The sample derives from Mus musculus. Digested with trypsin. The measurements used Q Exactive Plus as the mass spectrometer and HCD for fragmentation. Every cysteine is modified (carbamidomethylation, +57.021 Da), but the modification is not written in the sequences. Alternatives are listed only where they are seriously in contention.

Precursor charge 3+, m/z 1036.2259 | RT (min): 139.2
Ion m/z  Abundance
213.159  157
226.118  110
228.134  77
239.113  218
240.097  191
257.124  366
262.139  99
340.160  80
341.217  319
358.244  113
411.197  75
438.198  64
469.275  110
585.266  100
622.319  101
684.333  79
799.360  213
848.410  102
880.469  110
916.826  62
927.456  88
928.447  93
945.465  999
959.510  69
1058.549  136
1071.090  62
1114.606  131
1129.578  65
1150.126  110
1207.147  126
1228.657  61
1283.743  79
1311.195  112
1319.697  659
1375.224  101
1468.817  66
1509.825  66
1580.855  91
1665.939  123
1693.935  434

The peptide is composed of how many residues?
28 residues in total.

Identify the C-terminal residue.
Lysine, i.e. K.

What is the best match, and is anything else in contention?
LVQQPQNASTFINRPALGILPPENFVDK
Confidence: 99%

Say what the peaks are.
213.16 b(2)+; 226.12 internal-QP; 228.13 internal-VQ; 257.12 internal-QQ; 262.14 y(2)+; 340.16 internal-PQN; 341.22 b(3)+; 411.20 internal-PQNA; 438.20 internal-PPEN; 469.28 b(4)+; 585.27 internal-PPENF; 622.32 y(5)+; 684.33 internal-PPENFV; 848.41 y(7)+; 927.46 y(8)-H2O+; 928.45 y(8)-NH3+; 945.47 y(8)+; 959.51 b(18)-H2O++; 1058.55 y(9)+; 1071.09 y(19)++; 1114.61 y(20)++; 1150.13 y(21)++; 1207.15 y(22)++; 1228.66 y(11)+; 1311.20 y(24)-NH3++; 1319.70 y(24)++; 1375.22 y(25)-NH3++; 1509.83 y(14)+; 1665.94 y(15)+

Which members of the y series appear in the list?
y2, y5, y7, y8, y9, y11, y14, y15, y19, y20, y21, y22 and y24.

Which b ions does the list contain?
b2, b3 and b4.